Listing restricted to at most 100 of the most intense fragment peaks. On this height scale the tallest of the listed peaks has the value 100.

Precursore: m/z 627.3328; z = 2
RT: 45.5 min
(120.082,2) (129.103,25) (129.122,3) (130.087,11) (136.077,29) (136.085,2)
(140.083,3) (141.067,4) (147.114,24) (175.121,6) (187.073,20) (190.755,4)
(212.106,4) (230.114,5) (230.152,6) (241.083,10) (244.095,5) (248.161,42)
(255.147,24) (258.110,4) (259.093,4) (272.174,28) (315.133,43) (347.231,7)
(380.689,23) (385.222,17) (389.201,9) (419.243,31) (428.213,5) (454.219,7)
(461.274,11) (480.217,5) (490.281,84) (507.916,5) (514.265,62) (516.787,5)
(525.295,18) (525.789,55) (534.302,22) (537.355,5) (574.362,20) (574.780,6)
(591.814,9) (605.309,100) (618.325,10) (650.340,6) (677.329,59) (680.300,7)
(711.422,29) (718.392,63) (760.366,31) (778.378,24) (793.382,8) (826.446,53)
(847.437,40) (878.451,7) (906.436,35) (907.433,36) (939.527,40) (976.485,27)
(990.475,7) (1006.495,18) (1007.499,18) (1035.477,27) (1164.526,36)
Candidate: ADQLDHLNVTK 99%
Modifications: none; Matched intensity: 39%; Backbone bonds with an ion: 10 of 10; Source protein: Large ribosomal subunit protein mL63 (MRPL57, Q9BQC6); Protein positions: 89-99; Stretches of unproven order: none
Peak identities:
y9-NH3^2+: 525.789
y7: 826.446
b3: 315.133
y2: 248.161
y8: 939.527
b8: 907.433
y6: 711.422
y1-H2O: 129.103
y1: 147.114
y9^2+: 534.302
y5: 574.362
b2: 187.073
y9-H2O^2+: 525.295
b9 isotope: 1007.499
b9: 1006.495
y4: 461.274
y1-NH3: 130.087
prec-H2O^2+: 618.325
y10^2+: 591.814
b7: 793.382
b8^2+: 454.219
b6: 680.300
y3: 347.231
y2-H2O: 230.152
b4: 428.213
Probably co-isolated: RLDEYTQEEIDAFPR, 3+, precursor 627.98. Ions: y1 175.121, y2 272.174, b3 385.222, y3 419.243, y4 490.281, b4 514.265, y5 605.309, b5 677.329, y6 718.392, b6 778.378, y7 847.437, b7 906.436, y8 976.485, b8 1035.477, b9 1164.526

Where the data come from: The sample was obtained from Homo sapiens. Fragmentation: HCD.